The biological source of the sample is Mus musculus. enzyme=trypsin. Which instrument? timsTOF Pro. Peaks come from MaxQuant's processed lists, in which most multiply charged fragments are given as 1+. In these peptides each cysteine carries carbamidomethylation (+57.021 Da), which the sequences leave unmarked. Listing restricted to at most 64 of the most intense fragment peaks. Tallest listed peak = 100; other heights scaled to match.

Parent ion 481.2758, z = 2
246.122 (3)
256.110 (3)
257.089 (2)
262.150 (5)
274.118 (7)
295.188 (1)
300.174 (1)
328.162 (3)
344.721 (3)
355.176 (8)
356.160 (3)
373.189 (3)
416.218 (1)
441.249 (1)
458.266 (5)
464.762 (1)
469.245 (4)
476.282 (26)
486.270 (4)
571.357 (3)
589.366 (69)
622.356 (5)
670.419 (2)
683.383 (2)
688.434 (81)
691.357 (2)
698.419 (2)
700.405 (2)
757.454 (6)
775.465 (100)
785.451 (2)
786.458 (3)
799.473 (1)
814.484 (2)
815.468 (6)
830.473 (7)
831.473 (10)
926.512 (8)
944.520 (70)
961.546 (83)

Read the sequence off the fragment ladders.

The precursor has m/z 481.2758 and charge 2+, which gives a neutral mass of 960.537 Da.

The y ladder begins at 19.018 (water plus a proton) and is read from the C-terminus:
y2 262.150: +243.132 = a gap that fits D + K, or R + S (order open)
y(n) 476.282: +214.132 = a gap that fits L/I + T (order open)
y(n) 589.366: +113.084 = L/I
y(n) 688.434: +99.068 = V
y(n) 775.465: +87.031 = S
Beyond the last y ion, up to the whole peptide (MH+): 186.08 = W

Starting from a proton (1.007), the b series reads from the N-terminus:
b2 274.118: +273.111 = a gap that fits C(+57.02) + L/I, or S + W (order open)
b3 373.189: +99.071 = V
b4 486.270: +113.081 = L/I
b(n) 700.405: +214.135 = a gap that fits L/I + T (order open)
MH+ less water exceeds the last b ion by 243.13, corresponding to a gap that fits D + K, or R + S (order open)

These singly charged ions give only part of the sequence: WSVL(214.135 Da)(243.132 Da). Read L as L or I.

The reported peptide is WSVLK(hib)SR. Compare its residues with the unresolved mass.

Gap 214.135 -> K(hib) (214.132)
Gap 243.132 -> SR (243.133)
Whole peptide: calculated 960.539 Da, measured 960.537.

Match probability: 0.90
Peak identities: 246.122 = a2, 256.110 = b2-H2O, 262.150 = y2, 274.118 = b2, 295.188 = y4++, 344.721 = y5++, 355.176 = b3-H2O, 373.189 = b3, 476.282 = y3, 486.270 = b4, 571.357 = y4-H2O, 589.366 = y4, 670.419 = y5-H2O, 688.434 = y5, 700.405 = b5, 757.454 = y6-H2O, 775.465 = y6, 961.546 = precursor